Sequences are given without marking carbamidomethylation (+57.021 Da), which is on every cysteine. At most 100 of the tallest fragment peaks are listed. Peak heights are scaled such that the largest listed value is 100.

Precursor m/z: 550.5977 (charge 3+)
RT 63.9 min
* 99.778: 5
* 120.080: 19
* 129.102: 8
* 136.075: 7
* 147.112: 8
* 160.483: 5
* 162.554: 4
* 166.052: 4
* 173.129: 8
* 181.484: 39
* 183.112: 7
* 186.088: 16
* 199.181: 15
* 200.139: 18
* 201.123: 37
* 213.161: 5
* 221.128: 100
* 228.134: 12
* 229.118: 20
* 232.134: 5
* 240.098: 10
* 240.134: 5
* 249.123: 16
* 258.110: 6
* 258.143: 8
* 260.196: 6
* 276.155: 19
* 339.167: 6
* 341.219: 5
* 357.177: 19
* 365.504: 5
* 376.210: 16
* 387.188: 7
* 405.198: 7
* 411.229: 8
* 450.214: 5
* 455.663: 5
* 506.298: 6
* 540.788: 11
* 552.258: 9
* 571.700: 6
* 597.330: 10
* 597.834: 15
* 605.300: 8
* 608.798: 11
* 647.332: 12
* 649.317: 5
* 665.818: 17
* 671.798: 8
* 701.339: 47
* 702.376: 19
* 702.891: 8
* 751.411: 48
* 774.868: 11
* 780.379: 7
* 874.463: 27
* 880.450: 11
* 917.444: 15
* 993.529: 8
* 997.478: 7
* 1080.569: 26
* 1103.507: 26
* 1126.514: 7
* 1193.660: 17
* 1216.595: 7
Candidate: TFANLGEHEFVEEK
Probability: 99%
Modified residues: none; Chemical formula: C74H108N18O25; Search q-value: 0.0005; Protein match: SUMO-activating enzyme subunit 1 (SAE1, Q9UBE0); Position in protein: 165-178; Neutral mass: 1648.771 Da
Assigned peaks: 221.128 (a2); 701.339 (y12++); 1103.507 (y9); 120.080 (imm. F); 276.155 (y2); 665.818 (y11++); 249.123 (b2); 917.444 (y7); 608.798 (y10++); 774.868 (y13++); 552.258 (y9++); 258.143 (y2-H2O); 147.112 (y1); 129.102 (y1-H2O); 387.188 (y3-H2O); 780.379 (y6); 1216.595 (y10); 405.198 (y3); 450.214 (y7-H2O++)

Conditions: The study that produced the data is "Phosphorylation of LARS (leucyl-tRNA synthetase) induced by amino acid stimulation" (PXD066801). Origin (species): Homo sapiens. Sample details: strain: HEK293T; material: cells; genotype: overexpression of FLAG-tagged LARS; extract: anti-FLAG affinity purification, in-gel digest of LARS band. Protease used: trypsin. Mass spectrometer: Orbitrap Eclipse.